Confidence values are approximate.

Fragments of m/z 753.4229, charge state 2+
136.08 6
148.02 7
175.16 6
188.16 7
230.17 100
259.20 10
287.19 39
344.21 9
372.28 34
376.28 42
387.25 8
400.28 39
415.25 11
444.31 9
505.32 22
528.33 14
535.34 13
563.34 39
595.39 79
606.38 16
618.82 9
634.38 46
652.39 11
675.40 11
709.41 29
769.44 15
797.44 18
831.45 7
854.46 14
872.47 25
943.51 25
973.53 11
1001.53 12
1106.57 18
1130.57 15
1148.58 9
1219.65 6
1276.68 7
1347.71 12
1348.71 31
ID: (+229.16)-GIYAYGFEK(+229.16)
Confidence: 90%
Runners-up: (+229.16)-NALFYYEK(+229.16), 5%
The fragments do not clearly separate these candidates.
Elemental formula: C67[13C]8H110N12[15N]2O18 | Precursor mass error: -1.3 ppm | Share of listed intensity explained: 72% | Bonds covered: 8 of 8 | Stretches of unproven order: none
Peak identities for the leading candidate: 230.17 [cleaved tag], 634.38 [b(4)], 376.28 [y(1)], 400.28 [b(2)], 287.19 [b(1)], 563.34 [b(3)], 372.28 [a(2)], 709.41 [y(4)], 872.47 [y(5)], 943.51 [y(6)], 505.32 [y(2)], 797.44 [b(5)], 1106.57 [y(7)], 606.38 [a(4)], 1130.57 [b(8)], 769.44 [a(5)], 854.46 [b(6)], 535.34 [a(3)], 1001.53 [b(7)], 652.39 [y(3)], 973.53 [a(7)], 259.20 [a(1)], 1219.65 [y(8)], 136.08 [Y immonium]

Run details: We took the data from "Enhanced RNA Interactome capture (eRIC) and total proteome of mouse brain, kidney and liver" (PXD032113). The sample was prepared from Mus musculus. Ex vivo enhanced RNA interactome capture (eRIC) was used to define the RNA-bound proteomes of mouse brain, kidney and liver, comparing UV-crosslinked organ cryosections with non-crosslinked controls and with the total proteome input. Recorded for this sample: strain: C57BL/6J; genotype: wild type. The enzyme used for digestion was trypsin. Spectra from Orbitrap Fusion Lumos.